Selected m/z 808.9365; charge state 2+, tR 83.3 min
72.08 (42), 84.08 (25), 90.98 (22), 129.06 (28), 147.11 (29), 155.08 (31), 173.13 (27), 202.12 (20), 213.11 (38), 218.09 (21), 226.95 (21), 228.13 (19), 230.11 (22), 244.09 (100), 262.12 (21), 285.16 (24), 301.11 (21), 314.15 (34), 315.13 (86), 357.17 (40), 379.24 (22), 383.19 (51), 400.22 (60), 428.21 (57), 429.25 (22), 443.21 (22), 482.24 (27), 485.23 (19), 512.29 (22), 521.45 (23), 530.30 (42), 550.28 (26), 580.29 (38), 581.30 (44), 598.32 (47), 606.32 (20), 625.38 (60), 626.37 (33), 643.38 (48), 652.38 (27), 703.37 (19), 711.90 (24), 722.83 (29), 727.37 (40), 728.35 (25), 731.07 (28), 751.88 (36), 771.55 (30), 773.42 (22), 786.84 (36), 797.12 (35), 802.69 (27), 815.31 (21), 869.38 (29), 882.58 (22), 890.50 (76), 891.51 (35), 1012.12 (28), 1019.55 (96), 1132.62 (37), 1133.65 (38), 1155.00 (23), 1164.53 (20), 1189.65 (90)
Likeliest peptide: GADALGIEPVLVSYGR (0.99)
Modified residues: none | Mass error: +0.9 ppm | Matched intensity: 38% | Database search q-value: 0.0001 | Order taken from the database: G1-A2, P9-L11, S13-R16
Matched peaks:
imm. V	72.08
b_2	129.06
b_3	244.09
b_4	315.13
a_5	400.22
b_5	428.21
y_4	482.24
b_6	485.23
y_5	581.30
b_7	598.32
b_8	727.37
y_8	890.50
y_9	1019.55
y_10	1132.62
y_11	1189.65

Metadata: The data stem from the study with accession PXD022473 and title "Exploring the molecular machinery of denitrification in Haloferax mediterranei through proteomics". Sample origin: Haloferax mediterranei ATCC 33500. Sample details: strain: R-4 (ATCC 33500); material: membrane fraction (detergent micelles); genotype: wild type; treatment: anaerobic with 50 mM nitrate (denitrifying); time: 6 days anaerobic incubation; medium: 20% salt water with 0.5% yeast extract; extract: Triton X-100 solubilised membrane proteins; method: reversed-phase peptide LC, positive ESI QTOF, Auto MS/MS. Protein cleavage by trypsin. Spectra were acquired by CID fragmentation.